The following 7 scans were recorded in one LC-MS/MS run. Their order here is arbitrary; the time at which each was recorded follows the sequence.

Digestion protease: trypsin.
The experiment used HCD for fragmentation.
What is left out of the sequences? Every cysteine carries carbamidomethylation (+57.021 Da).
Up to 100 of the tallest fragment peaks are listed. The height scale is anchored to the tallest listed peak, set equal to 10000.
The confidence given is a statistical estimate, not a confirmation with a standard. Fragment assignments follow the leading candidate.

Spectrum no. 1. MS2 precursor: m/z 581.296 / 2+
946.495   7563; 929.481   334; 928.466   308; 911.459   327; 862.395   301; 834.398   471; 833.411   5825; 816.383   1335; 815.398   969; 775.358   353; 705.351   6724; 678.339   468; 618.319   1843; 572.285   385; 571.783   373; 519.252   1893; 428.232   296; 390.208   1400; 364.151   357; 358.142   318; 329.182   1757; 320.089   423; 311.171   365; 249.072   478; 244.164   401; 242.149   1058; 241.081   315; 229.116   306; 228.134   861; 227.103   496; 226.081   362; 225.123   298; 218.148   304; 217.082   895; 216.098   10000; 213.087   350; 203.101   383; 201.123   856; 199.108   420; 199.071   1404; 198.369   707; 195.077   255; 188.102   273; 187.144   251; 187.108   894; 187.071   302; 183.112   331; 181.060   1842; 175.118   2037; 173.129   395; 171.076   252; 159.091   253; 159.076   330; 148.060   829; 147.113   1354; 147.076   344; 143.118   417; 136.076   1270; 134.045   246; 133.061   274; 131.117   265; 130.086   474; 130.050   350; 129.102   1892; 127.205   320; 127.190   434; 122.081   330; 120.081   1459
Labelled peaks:
175.118: y1
187.108: int. SV
188.102: a2
199.071: b2-NH3
216.098: b2
217.082: int. ES
242.149: int. QL
311.171: b3-H2O
329.182: b3
390.208: y3
519.252: y4
618.319: y5
705.351: y6
815.398: y7-H2O
816.383: y7-NH3
833.411: y7
946.495: y8
Best match: SQLQSVESQR
Match probability: 99%
RT (min): 21.4

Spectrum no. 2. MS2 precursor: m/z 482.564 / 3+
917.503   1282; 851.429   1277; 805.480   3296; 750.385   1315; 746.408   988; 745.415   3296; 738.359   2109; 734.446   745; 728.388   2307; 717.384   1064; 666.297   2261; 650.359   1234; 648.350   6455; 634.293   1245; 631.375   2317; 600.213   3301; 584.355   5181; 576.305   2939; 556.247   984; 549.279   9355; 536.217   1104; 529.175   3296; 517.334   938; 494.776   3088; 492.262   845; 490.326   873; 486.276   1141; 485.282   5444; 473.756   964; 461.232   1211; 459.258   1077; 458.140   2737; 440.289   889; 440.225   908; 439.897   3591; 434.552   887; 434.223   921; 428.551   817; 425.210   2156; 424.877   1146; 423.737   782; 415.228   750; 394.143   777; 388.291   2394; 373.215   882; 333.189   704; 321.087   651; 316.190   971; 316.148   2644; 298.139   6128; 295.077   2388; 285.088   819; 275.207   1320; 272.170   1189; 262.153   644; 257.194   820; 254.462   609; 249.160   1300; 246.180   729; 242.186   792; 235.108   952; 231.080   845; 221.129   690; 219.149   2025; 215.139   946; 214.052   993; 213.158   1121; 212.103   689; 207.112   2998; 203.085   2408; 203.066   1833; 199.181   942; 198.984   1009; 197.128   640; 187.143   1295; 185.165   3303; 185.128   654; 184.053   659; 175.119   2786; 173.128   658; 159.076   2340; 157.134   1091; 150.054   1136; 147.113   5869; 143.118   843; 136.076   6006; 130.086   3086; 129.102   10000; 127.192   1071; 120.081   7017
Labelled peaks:
129.102: y1-H2O
130.086: y1-NH3
136.076: imm(Y)
147.113: y1
231.080: b2-CH4SO
257.194: y2-H2O
275.207: y2
295.077: b2
316.190: y5++
373.215: y6++
388.291: y3
394.143: b3-CH4SO
415.228: y7-NH3++
423.737: y7++
458.140: b3
459.258: y8++
461.232: precursor-CH4SO+++
494.776: y9++
517.334: y4
529.175: b4
536.217: b5-CH4SO
576.305: y10++
600.213: b5
631.375: y5
728.388: y6-NH3
745.415: y6
917.503: y8
Best match: M(+15.99)M(+15.99)YAATNNELKK
Match probability: 99%
RT (min): 41.5

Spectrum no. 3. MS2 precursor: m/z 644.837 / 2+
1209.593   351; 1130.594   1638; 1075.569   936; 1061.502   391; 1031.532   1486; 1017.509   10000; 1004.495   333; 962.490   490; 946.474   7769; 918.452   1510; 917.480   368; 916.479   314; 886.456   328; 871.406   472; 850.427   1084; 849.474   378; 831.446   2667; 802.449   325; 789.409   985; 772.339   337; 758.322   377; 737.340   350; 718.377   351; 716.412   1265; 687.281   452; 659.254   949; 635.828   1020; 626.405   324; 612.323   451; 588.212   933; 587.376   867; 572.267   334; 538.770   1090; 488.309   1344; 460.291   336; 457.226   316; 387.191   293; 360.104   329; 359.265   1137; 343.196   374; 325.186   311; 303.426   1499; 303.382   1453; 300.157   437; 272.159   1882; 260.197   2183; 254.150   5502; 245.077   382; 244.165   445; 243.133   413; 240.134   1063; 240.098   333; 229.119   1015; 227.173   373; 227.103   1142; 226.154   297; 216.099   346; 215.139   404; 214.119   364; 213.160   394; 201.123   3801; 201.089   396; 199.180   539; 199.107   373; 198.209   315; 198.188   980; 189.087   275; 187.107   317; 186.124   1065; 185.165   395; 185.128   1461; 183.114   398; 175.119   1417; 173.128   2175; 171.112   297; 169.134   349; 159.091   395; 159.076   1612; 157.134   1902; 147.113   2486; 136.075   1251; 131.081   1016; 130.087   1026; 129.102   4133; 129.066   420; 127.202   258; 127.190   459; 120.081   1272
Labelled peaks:
129.102: y1-H2O
130.087: y1-NH3
131.081: a2
147.113: y1
157.134: int. LA-CO
159.076: b2
173.128: int. SL-CO
183.114: int. SL-H2O
185.128: int. LA
185.165: int. VL-CO
201.123: int. SL
213.160: int. VL
229.119: int. EV
244.165: a3
245.077: int. DE
254.150: b3-H2O
260.197: y2
272.159: b3
300.157: int. LAD
325.186: b4-H2O
343.196: b4
359.265: y3
360.104: int. DDE
457.226: int. EVEV
488.309: y4
587.376: y5
635.828: precursor-H2O++
716.412: y6
831.446: y7
946.474: y8
1017.509: y9
1130.594: y10
Best match: ASLADDEVEVLK
Match probability: 99%
RT (min): 53.4

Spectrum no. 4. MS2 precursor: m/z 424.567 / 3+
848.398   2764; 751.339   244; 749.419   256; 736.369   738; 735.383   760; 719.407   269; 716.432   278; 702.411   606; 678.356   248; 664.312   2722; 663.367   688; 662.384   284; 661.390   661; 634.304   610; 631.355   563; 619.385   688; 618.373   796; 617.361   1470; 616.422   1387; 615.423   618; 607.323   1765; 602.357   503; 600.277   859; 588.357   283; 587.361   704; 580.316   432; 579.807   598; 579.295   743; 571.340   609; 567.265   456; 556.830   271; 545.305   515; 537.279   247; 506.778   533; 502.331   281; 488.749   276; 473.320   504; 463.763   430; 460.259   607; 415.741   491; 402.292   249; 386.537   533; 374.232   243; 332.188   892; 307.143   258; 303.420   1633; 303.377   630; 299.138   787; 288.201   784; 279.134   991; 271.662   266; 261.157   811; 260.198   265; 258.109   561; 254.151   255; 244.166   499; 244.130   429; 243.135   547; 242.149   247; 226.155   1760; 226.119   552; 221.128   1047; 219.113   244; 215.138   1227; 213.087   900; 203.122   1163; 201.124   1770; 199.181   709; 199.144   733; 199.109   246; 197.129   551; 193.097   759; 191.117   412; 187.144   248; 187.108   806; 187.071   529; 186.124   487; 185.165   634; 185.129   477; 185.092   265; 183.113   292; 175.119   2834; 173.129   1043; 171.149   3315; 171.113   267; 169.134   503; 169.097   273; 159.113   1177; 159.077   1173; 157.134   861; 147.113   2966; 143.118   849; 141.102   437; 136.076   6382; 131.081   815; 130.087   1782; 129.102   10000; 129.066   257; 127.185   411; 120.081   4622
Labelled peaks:
129.102: y1-H2O
130.087: y1-NH3
136.076: imm(Y)
147.113: y1
171.149: a2
199.144: b2
307.143: y2
488.749: y8++
537.279: y9++
567.265: y4
664.312: y5
751.339: y6
848.398: y7
Best match: VVPKPSPPYCK
Match probability: 99%
RT (min): 53.3

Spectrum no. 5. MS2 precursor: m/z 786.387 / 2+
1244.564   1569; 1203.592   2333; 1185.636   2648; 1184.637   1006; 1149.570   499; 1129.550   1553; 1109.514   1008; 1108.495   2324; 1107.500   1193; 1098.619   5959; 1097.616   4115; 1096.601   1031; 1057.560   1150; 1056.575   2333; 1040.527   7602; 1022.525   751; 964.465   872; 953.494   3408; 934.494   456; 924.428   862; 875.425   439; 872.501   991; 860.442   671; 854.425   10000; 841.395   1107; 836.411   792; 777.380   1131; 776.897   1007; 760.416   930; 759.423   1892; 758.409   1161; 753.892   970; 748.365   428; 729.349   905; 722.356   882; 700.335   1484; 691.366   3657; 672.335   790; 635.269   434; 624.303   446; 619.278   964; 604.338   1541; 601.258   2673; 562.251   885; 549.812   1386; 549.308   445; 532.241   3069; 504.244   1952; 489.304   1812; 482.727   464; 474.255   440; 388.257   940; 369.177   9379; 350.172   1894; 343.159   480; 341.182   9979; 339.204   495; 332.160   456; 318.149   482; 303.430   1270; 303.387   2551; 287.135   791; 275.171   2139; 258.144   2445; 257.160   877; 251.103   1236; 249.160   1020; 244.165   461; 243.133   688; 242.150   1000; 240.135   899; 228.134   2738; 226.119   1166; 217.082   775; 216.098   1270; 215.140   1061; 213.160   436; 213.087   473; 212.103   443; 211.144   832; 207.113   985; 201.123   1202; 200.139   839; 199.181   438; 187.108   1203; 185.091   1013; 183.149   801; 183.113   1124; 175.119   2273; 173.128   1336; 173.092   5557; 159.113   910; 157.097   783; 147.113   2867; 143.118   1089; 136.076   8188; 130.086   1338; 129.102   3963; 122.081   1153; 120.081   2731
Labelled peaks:
129.102: y1-H2O
130.086: y1-NH3
136.076: imm(Y)
147.113: y1
257.160: y2-H2O
258.144: y2-NH3
275.171: y2
332.160: int. YSV-H2O
341.182: a4
350.172: int. YSV
369.177: b4
388.257: y3
489.304: y4
504.244: a5
532.241: b5
601.258: b6-H2O
619.278: b6
691.366: y6
700.335: b7-H2O
722.356: y13-NH3++
777.380: precursor-H2O++
836.411: y7-H2O
854.425: y7
953.494: y8
1022.525: y9-H2O
1040.527: y9
1203.592: y10
Best match: (-17.03)-QSGLYSVYSDTIQK
Match probability: 99%
RT (min): 53.4

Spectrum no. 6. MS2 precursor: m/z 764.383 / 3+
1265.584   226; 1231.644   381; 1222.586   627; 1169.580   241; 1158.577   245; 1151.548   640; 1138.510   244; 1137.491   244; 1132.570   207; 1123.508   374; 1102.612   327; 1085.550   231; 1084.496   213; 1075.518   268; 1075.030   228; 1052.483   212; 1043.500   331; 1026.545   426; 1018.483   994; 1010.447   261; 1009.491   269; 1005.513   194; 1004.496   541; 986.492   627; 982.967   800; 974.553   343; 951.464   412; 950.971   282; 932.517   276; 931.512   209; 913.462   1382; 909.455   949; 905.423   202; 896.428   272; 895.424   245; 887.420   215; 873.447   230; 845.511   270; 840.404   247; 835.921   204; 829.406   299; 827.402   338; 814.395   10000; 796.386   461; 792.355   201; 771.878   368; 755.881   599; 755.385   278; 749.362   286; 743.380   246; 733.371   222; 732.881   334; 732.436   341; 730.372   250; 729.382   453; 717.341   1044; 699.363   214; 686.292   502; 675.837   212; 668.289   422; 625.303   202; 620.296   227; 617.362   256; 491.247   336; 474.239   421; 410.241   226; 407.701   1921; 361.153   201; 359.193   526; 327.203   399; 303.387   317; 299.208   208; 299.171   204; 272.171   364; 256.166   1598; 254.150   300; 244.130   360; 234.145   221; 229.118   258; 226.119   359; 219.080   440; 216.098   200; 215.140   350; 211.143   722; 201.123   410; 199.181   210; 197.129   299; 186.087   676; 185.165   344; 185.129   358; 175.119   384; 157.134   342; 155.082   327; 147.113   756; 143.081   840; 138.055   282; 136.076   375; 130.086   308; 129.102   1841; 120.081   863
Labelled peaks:
120.081: imm(F)
129.102: y1-H2O
130.086: y1-NH3
143.081: b2
147.113: y1
157.134: int. AL-CO
185.129: int. AL
186.087: int. QG
197.129: int. VP
216.098: int. QS
219.080: int. AM(+15.99)
244.130: int. DK
256.166: b3
299.208: a4
327.203: b4
407.701: y7++
410.241: b5-CH4SO
474.239: b5
491.247: y4
668.289: int. PPEQSE
717.341: y6
730.372: b14-H2O++
743.380: y13++
749.362: b7
796.386: y7-H2O
814.395: y7
827.402: y15-NH3++
835.921: y15++
896.428: y8-NH3
909.455: y16++
913.462: y8
950.971: y17-CH4SO++
982.967: y17++
986.492: y18-CH4SO++
1009.491: y18-H2O++
1018.483: y18++
1026.545: y9
1075.030: y19++
1137.491: b11
1265.584: b12
Best match: AALAM(+15.99)FQGSEDKIVPPEQSEK
Match probability: 99%
RT (min): 62.5

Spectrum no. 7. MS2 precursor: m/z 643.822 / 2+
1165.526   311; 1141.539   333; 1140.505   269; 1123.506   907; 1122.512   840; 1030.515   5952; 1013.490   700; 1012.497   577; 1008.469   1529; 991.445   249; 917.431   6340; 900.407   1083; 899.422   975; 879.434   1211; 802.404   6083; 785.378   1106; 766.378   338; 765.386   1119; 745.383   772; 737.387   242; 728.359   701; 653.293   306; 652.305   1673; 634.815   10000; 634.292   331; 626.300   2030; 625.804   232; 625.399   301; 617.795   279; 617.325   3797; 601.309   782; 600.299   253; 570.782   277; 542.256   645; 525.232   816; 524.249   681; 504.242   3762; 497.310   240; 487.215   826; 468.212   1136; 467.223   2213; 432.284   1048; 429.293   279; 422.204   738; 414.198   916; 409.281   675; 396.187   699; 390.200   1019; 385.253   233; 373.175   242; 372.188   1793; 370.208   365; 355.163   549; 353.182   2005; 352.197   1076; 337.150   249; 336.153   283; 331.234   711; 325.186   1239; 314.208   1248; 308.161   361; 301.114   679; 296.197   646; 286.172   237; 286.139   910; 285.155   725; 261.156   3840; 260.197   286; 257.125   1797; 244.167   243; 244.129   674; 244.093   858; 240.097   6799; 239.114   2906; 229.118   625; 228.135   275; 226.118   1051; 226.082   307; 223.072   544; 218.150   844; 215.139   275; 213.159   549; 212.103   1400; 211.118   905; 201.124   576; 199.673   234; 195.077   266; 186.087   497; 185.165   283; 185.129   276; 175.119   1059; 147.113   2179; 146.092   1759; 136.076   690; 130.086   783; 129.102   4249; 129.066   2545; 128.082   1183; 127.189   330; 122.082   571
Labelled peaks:
129.102: y1-H2O
130.086: y1-NH3
147.113: y1
186.087: int. GQ
201.124: int. LD-CO
226.082: int. NE-H2O
228.135: int. LN
229.118: int. LD
239.114: b2-H2O
240.097: b2-NH3
244.093: int. NE
244.129: y2-NH3
257.125: b2
261.156: y2
286.139: int. LDG
301.114: int. DGQ
352.197: b3-H2O
353.182: b3-NH3
370.208: b3
372.188: y3-H2O
373.175: y3-NH3
390.200: y3
414.198: int. QLDG
467.223: b4-H2O
468.212: b4-NH3
487.215: y4-NH3
504.242: y4
524.249: b5-H2O
525.232: b5-NH3
542.256: b5
570.782: y10-H2O++
600.299: y5-NH3
617.325: y5
634.815: precursor-H2O++
652.305: b6-H2O
653.293: b6-NH3
728.359: y6-NH3
745.383: y6
765.386: b7-H2O
766.378: b7-NH3
785.378: y7-NH3
802.404: y7
879.434: b8-H2O
899.422: y8-H2O
900.407: y8-NH3
917.431: y8
1008.469: b9-H2O
1012.497: y9-H2O
1013.490: y9-NH3
1030.515: y9
1122.512: b10-H2O
1123.506: b10-NH3
1141.539: y10-NH3
Best match: QQLDGQLNENK
Match probability: 99%
RT (min): 10.8